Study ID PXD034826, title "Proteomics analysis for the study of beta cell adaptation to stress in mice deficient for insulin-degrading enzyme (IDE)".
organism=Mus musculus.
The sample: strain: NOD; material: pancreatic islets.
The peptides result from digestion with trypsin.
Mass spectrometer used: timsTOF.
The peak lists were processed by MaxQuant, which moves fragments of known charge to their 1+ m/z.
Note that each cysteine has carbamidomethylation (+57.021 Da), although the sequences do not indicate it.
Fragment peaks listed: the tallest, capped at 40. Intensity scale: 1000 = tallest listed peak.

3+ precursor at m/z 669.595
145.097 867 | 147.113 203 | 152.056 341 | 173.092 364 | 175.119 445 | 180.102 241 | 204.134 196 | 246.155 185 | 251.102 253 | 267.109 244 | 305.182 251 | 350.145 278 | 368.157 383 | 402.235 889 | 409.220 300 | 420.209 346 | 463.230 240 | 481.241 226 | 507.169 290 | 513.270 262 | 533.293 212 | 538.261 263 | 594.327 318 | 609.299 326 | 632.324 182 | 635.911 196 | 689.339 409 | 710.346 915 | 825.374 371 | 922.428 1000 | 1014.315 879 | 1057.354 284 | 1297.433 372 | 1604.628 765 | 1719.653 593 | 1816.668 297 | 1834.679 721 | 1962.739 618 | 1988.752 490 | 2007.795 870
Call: TADDGCLENAPDTAEFSR plus a calcium ion in place of two protons (+37.947 Da), site not determined
Match confidence: 90%
Organism: Mus musculus
Fragment ions: 175.119 is y(1)+, 409.220 is y(3)+, 538.261 is y(4)+, 609.299 is y(5)+, 710.346 is y(6)+, 825.374 is y(7)+, 922.428 is y(8)+, 1604.628 is y(14)+, 1719.653 is y(15)+, 1834.679 is y(16)+, 635.911 is y(17)+++, 173.092 is b(2)+, 1014.315 is b(9)+, 1297.433 is b(12)+, 1816.668 is y(16)-H2O+, 145.097 is a(2)+